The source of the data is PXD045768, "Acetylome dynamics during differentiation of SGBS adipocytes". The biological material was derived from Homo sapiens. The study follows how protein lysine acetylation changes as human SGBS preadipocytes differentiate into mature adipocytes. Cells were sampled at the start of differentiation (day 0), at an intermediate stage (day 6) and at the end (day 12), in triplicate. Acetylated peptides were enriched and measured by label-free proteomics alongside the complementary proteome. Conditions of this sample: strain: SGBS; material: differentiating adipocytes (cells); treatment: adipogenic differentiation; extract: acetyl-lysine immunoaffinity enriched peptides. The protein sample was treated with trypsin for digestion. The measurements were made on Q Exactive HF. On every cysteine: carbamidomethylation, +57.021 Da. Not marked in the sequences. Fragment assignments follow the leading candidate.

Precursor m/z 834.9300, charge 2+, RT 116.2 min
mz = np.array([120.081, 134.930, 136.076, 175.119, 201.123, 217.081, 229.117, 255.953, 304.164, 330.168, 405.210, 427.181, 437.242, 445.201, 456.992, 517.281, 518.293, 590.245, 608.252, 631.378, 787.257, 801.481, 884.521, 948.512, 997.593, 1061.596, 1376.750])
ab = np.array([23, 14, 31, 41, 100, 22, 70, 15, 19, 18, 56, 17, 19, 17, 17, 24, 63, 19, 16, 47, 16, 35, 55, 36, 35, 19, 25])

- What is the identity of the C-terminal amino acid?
  Arginine, R.

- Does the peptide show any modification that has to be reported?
  Yes, the peptide has oxidation on M7 and acetylation on K8.

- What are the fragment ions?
  175.12 = y1+ +R, 304.16 = y2+ +E, 405.21 = y3+ +T, 518.29 = y4+ +L, 631.38 = y5+ +I, 801.48 = y6+ +K[+42.0106], 948.51 = y7+ +M[+15.9949], 1061.60 = y8+ +L, 229.12 = b2+ +DL, 330.17 = b3+ +T, 445.20 = b4+ +D, 608.25 = b5+ +Y, 884.52 = y7-CH4SO+, 1376.75 = y11-CH4SO+, 427.18 = b4-H2O+, 590.25 = b5-H2O+, 201.12 = a2+, 217.08 = int(TD), 136.08 = imm. Y

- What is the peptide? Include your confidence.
  DLTDYLM[+15.9949]K[+42.0106]ILTER (high, 99%)